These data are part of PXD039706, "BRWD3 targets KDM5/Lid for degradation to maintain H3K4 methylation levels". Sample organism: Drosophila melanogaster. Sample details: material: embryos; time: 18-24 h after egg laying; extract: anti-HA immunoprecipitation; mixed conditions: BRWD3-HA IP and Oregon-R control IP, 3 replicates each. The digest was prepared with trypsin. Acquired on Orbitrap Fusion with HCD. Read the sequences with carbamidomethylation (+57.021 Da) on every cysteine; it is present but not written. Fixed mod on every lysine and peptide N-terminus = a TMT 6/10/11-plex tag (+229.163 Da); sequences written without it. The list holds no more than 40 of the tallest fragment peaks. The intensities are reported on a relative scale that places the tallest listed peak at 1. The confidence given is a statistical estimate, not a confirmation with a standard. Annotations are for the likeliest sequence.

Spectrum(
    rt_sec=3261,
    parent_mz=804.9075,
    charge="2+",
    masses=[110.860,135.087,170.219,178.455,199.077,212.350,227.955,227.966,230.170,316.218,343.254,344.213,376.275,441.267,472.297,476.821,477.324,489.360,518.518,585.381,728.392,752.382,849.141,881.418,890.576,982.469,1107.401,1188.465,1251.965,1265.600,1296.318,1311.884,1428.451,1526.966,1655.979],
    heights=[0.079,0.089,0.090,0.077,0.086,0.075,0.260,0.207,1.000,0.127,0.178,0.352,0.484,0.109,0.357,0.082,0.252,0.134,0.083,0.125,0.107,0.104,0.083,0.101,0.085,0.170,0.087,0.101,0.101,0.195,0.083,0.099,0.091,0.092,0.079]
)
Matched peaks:
* 230.170 = cleaved tag
* 316.218 = a1+
* 344.213 = b1+
* 376.275 = y1+
* 441.267 = b2+
* 477.324 = y2+
* 728.392 = b4+
* 752.382 = y4+
* 881.418 = y5+
* 982.469 = y6+
* 1265.600 = y8+
First choice: NPWTECDTK, 99%
PTMs: only the fixed ones
Elemental formula: C64[13C]8H111N15[15N]2O22S
Error: -0.9 ppm
Source protein: Miple (miple1, Q9Y0V9)
Species: Drosophila melanogaster
Stretches of unproven order: C6-D7